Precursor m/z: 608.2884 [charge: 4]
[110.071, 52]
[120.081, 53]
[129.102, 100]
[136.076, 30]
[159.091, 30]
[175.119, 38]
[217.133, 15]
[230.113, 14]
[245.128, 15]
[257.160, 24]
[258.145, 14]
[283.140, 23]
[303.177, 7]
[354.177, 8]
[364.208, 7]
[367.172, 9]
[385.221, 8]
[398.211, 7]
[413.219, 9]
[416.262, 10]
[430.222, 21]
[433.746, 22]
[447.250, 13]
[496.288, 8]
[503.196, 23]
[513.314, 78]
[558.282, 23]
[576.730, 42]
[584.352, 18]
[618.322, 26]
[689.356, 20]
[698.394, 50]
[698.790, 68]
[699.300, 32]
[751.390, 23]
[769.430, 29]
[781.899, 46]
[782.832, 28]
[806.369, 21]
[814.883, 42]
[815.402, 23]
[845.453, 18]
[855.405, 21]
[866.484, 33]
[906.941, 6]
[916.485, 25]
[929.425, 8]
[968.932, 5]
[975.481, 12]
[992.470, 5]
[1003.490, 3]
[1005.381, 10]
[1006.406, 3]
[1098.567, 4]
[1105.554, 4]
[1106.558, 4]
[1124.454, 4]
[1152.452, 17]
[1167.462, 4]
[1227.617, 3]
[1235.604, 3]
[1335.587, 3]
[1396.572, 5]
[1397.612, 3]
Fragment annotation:
ion	m/z
y(4)	513.31
b(11)^2	698.79
imm F	120.08
imm H	110.07
y(6)	698.39
b(9)^2	576.73
y(1)	175.12
y(8)	866.48
y(7)	769.43
b(13)^2	782.83
y(4)^2	257.16
int. PAN	283.14
b(8)^2	503.20
y(8)^2	433.75
y(5)	584.35
b(9)	1152.45
int. FP-28	217.13
int. FP	245.13
b(2)	230.11
b(8)	1005.38
y(3)	416.26
b(3)	367.17
int. PFPA	413.22
y(4)-17	496.29
y(7)^2	385.22
int. APAN	354.18
y(2)	303.18
b(11)	1396.57
a(9)	1124.45
Proposed peptide: TQHC[+57.0215]DPEHFPFPAPANAPLQR
P(correct): 99%
Other contenders: none close
Modifications: carbamidomethylation on C4
Formula: C108H156N32O31S
Monoisotopic mass: 2429.1335 Da
Mass error: -3.7 ppm
Matched intensity: 54%
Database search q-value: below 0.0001
Protein match: Serine/threonine-protein kinase A-Raf (ARAF, P10398)
Residues: 189-209
Observed mass: 2429.124 Da
Stretches of unproven order: T1-Q2, C4-H8, P10-F11, P12-A13

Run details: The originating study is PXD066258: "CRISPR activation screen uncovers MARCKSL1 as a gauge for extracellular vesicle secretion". The biological source of the sample is Homo sapiens. Protein digestion was performed with trypsin. Method used for fragmentation: HCD.